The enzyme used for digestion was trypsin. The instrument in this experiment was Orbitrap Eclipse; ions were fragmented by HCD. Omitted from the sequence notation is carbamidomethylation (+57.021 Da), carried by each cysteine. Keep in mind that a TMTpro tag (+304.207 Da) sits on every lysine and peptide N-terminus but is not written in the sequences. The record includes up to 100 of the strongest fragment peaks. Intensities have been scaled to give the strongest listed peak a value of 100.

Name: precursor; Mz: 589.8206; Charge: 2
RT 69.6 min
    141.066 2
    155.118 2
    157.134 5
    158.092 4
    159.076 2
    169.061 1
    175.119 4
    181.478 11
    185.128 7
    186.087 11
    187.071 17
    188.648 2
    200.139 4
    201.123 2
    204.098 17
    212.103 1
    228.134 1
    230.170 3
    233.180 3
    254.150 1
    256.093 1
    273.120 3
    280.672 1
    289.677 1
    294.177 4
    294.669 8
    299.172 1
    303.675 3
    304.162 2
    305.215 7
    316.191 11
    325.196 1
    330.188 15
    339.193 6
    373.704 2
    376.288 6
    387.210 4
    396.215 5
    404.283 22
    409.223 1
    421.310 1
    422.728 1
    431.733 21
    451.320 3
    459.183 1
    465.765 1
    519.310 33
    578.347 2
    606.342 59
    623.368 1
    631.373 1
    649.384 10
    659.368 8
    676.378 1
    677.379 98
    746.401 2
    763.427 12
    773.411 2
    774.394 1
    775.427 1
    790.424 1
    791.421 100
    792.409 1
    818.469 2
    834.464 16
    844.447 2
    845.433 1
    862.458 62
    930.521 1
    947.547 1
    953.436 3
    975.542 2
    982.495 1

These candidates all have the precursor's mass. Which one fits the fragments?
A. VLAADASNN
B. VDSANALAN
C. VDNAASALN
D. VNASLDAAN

Answer: B

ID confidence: secure
Explained peaks: 791.42: b5, 677.38: b4, 862.46: b6, 606.34: b3, 519.31: b2, 404.28: b1, 187.07: y2-NH3, 204.10: y2, 834.46: a6, 763.43: a5, 186.09: y2-H2O, 649.38: a4, 659.37: b4-H2O, 185.13: internal AL, 305.22: whole tag, 376.29: a1, 157.13: internal AL-CO, 273.12: internal SAN, 159.08: internal SA, 578.35: a3, 141.07: internal SA-H2O, 773.41: b5-H2O, 975.54: b7, 844.45: b6-H2O, 299.17: y3-H2O, 845.43: b6-NH3, 774.39: b5-NH3, 947.55: a7